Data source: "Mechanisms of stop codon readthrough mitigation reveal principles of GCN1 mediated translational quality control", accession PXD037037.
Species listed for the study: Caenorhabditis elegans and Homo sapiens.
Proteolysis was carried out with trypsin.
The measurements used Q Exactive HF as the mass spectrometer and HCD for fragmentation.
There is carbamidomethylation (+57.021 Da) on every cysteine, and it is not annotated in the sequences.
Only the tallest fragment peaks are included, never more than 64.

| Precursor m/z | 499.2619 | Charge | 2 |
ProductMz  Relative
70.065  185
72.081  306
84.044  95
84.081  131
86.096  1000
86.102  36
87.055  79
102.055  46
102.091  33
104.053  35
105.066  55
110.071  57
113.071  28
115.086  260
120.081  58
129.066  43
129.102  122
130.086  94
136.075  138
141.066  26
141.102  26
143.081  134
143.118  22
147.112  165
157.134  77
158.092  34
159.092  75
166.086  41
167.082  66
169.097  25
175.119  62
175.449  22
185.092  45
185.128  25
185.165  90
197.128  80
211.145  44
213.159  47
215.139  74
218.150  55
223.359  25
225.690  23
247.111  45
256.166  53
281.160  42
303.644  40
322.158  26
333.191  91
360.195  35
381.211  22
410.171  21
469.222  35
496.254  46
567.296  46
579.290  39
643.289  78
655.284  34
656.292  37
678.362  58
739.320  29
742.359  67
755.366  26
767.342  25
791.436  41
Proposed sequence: AALVM[Oxidation]YWK
Assignment confidence: 0.99
Alternatives: none close
Modified residues: oxidation on M5 | Chemical formula: C48H72N10O11S | Share of listed intensity explained: 64% | Cleavages seen: 6 of 7 | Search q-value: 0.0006 | Organism: Homo sapiens | Precursor neutral mass: 996.509 Da | Residues the ladder does not order: none
Peak identities:
72.08	Imm-V
84.08	Imm-K-NH3
86.10	Imm-L/I
104.05	Imm-M
115.09	a2+
129.10	y1-H2O+
130.09	y1-NH3+
136.08	Imm-Y
143.08	b2+
147.11	y1+
157.13	int AL-CO
159.09	Imm-W
185.13	int AL
185.17	int LV-CO
213.16	int LV
247.11	int VM[Oxidation]
256.17	b3+
333.19	y2+
360.20	int LVM[Oxidation]
410.17	int VM[Oxidation]Y
496.25	y3+
579.29	y4-CH4SO+
643.29	y4+
678.36	y5-CH4SO+
742.36	y5+